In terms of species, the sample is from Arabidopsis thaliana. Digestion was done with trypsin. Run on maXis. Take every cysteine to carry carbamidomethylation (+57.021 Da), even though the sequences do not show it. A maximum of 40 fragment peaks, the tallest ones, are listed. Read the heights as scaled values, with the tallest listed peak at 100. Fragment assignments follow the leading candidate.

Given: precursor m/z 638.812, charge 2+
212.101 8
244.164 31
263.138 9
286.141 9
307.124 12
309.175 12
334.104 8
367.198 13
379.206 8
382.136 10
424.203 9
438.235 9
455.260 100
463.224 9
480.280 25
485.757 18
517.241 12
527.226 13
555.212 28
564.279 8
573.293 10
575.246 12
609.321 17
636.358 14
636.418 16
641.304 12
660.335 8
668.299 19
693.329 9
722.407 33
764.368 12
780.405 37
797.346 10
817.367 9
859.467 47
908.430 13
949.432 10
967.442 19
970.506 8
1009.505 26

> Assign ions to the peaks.
y3 +GYK 367.20; y4 +L 480.28; y5 +E 609.32; y6 +L 722.41; y7 +H 859.47; b5 555.21; b6 +L 668.30; b7 +E 797.35; b9 +LG 967.44; y8-NH3 970.51; y8-NH3^2 485.76; b9-H2O 949.43; internal QHL 379.21

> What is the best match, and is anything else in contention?
SSDQHLELGYK
How sure: confident

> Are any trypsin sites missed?
None.

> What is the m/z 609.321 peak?
The ion observed at m/z 609.321 is y5. It represents the last 5 residues (ELGYK), charge 1+.

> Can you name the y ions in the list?
y3, y4, y5, y6 and y7.

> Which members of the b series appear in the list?
b5, b6, b7 and b9.